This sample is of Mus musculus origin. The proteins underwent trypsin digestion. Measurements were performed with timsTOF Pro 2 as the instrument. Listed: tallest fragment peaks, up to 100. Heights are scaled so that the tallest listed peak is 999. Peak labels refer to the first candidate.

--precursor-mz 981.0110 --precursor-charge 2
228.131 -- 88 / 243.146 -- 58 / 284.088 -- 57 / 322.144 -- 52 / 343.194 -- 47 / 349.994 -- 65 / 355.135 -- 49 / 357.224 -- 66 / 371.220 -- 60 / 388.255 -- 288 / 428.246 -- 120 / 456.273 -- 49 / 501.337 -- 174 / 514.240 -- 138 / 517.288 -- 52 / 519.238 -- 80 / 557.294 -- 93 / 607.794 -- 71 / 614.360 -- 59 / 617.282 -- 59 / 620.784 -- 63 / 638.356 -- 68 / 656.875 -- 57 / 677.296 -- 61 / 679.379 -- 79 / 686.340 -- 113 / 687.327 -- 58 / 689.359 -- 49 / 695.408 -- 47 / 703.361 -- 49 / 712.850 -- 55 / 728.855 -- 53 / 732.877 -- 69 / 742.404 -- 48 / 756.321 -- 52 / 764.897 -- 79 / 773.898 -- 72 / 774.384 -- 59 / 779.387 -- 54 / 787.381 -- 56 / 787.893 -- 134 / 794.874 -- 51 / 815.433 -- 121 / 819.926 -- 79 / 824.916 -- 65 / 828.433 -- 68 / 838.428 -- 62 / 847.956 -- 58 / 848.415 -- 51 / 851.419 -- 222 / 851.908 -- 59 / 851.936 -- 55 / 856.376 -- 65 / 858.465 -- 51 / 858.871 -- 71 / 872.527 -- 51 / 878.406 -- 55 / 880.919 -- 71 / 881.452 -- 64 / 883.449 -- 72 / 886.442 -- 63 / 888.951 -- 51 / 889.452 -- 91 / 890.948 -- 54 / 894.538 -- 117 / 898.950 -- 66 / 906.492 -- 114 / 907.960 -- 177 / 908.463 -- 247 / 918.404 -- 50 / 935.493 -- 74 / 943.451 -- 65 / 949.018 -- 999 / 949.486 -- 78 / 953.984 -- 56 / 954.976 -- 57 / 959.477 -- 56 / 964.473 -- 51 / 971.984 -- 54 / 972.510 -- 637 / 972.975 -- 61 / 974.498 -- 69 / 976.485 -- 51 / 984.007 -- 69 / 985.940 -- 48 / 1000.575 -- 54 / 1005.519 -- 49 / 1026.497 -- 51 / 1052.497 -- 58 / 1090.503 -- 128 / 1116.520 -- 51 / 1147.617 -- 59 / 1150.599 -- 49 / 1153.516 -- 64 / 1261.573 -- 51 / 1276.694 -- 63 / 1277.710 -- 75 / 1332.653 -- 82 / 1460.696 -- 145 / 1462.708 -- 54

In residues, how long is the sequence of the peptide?
16 residues long.

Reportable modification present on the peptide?
Yep: oxidation on M8.

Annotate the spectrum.
y3 = 388.255; b4 = 428.246; y4 = 501.337; b5 = 557.294; y10++ = 638.356; b6 = 686.340; b13++ = 787.381; y13++ = 824.916; b14++ = 851.419; y14++ = 888.951; y14++ isotope = 889.452; b15-H2O++ = 898.950; b15++ = 907.960; b15++ isotope = 908.463; b8-H2O = 943.451; precursor-CH4SO++ = 949.018; precursor-NH3++ = 972.510; y8 = 1000.575; b9 = 1090.503; y9 = 1147.617; b12 = 1460.696

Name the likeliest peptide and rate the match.
ALKDEEKM(+15.99)ELQEIQLK
Assignment confidence: confident

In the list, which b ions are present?
b4, b5, b6, b9, b12, b13, b14 and b15.

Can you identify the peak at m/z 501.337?
Identity of m/z 501.337: y4 - the last 4 residues (IQLK), charge 1+.

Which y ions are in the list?
y3, y4, y8, y9, y10, y13 and y14.

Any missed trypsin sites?
Cleavage did not occur after K3 and K7; the total is 2.